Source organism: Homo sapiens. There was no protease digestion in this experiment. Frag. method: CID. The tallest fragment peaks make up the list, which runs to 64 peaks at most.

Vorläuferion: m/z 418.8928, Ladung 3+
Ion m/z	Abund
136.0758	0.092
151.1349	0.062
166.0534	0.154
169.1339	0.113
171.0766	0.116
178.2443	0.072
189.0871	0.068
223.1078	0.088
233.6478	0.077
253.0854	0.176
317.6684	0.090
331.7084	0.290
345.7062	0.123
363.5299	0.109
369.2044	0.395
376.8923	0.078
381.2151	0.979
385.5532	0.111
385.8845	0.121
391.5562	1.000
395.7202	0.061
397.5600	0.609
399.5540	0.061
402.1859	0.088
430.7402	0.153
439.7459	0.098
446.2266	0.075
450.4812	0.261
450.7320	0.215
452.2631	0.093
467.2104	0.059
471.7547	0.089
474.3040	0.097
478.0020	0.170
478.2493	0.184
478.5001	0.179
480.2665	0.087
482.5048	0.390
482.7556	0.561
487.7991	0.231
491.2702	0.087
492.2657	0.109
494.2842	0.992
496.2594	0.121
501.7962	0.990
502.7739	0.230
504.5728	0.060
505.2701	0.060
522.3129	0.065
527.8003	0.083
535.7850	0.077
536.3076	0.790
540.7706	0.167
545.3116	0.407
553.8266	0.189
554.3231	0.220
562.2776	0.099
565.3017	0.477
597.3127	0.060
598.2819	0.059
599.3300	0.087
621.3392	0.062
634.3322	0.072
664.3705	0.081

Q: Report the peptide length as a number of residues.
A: A total of 10 residues.

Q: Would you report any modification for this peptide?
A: Yes. To report: oxidation on M10.

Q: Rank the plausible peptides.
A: SRFKDRIVSM[Oxidation]
Certainty: 0.99

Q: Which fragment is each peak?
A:
  166.05 y1
  253.09 y2
  621.34 y5
  634.33 b5
  317.67 b5(2+)
  395.72 b6(2+)
  452.26 b7(2+)
  501.80 b8(2+)
  545.31 b9(2+)
  189.09 y2-CH4SO
  536.31 b9-H2O(2+)
  397.56 precursor-CH4SO(3+)

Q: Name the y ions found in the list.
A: y1, y2 and y5.

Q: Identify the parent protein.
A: Cohesin subunit SA-2 (STAG2, Q8N3U4), residues 369 to 378.

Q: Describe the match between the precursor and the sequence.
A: Theoretical m/z 418.8923; mass error +1.2 ppm.